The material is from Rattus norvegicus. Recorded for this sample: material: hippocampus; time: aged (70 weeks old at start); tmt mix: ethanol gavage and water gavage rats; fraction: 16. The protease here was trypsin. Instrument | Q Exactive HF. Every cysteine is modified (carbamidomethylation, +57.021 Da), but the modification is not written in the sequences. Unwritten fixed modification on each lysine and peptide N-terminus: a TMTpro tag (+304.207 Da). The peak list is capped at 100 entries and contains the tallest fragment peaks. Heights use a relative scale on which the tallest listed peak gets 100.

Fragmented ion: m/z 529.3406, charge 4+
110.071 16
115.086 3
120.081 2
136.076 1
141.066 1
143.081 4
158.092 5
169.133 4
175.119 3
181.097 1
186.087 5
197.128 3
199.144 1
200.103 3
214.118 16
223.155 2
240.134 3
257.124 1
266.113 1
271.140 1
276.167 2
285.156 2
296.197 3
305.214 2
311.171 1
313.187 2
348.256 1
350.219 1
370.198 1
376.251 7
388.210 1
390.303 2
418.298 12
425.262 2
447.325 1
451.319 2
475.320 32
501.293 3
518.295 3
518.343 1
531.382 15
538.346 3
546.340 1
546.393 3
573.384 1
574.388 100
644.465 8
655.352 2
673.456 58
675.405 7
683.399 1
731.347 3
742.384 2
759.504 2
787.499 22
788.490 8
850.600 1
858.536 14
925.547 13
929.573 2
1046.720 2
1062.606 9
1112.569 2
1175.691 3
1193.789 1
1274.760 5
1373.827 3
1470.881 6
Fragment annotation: 175.119 y1 +R | 425.262 y3 +HL | 538.346 y4 +L | 675.405 y5 +H | 788.490 y6 +I | 925.547 y7 +H | 1062.606 y8 +H | 1175.691 y9 +L | 1274.760 y10 +V | 1373.827 y11 +V | 1470.881 y12 +P | 418.298 b1 +I | 531.382 b2 +L | 644.465 b3 +L | 158.092 y1-NH3 | 390.303 a1 | 296.197 PVV internal | 350.219 VLH internal | 388.210 LHH internal | 501.293 LHHI internal | 546.340 PVVLH internal | 683.399 PVVLHH internal | 110.071 imm H | 305.214 whole tag
Call: ILLPVVLHHIHLHLR - 0.99
Chemical formula: C95[13C]7H169N27[15N]2O19 | Intensity explained: 29% | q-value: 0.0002 | Measured neutral mass: 2113.333 Da